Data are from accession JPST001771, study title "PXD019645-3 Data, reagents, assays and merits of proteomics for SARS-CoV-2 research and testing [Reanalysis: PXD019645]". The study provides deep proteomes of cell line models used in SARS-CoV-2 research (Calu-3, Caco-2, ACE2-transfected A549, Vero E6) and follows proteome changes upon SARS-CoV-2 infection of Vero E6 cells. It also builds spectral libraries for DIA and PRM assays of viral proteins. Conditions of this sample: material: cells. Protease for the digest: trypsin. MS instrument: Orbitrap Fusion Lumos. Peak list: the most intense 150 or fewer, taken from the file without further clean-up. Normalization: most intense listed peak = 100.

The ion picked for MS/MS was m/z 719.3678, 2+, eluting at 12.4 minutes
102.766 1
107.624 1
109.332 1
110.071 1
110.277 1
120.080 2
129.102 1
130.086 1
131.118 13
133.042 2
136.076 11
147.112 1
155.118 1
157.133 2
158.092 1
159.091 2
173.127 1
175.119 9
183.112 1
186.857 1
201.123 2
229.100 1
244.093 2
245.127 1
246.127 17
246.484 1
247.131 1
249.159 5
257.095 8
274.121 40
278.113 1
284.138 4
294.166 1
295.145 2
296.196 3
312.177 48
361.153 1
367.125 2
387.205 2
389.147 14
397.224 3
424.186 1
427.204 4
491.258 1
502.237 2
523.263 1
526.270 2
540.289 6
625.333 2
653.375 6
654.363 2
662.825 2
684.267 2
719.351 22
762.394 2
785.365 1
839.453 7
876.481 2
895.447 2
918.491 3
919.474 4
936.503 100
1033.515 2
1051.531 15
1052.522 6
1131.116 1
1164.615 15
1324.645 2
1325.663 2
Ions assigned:
m/z 175.119: y1+ +R
m/z 312.177: y2+ +H
m/z 427.204: y3+ +D
m/z 540.289: y4+ +L
m/z 653.375: y5+ +L
m/z 839.453: y6+ +W
m/z 936.503: y7+ +P
m/z 1051.531: y8+ +D
m/z 526.270: y8++
m/z 1164.615: y9+ +I
m/z 1324.645: y10+ +C(cam)
m/z 662.825: y10++
m/z 274.121: b2+ +IC(cam)
m/z 387.205: b3+ +I
m/z 502.237: b4+ +D
m/z 785.365: b6+ +PW
m/z 158.092: y1-NH3+
m/z 294.166: y2-H2O+
m/z 523.263: y4-NH3+
m/z 918.491: y7-H2O+
m/z 919.474: y7-NH3+
m/z 1033.515: y8-H2O+
m/z 246.127: a2+
m/z 284.138: int. PW
m/z 389.147: int. C(cam)ID
m/z 397.224: int. PWL
m/z 625.333: int. PWLLD
m/z 762.394: int. PWLLDH
m/z 110.071: Imm-H
m/z 133.042: Imm-C(cam)
m/z 159.091: Imm-W
m/z 247.131: a2+ isotope
Candidate sequences:
#1 IC(cam)IDPWLLDHR - almost certain, 99%
Modified residues: carbamidomethylation on C2 | Formula: C65H100N18O17S | Calculated monoisotopic mass: 1436.7235 Da | Error: -1.7 ppm | Observed mass: 1436.721 Da | Residues the ladder does not order: none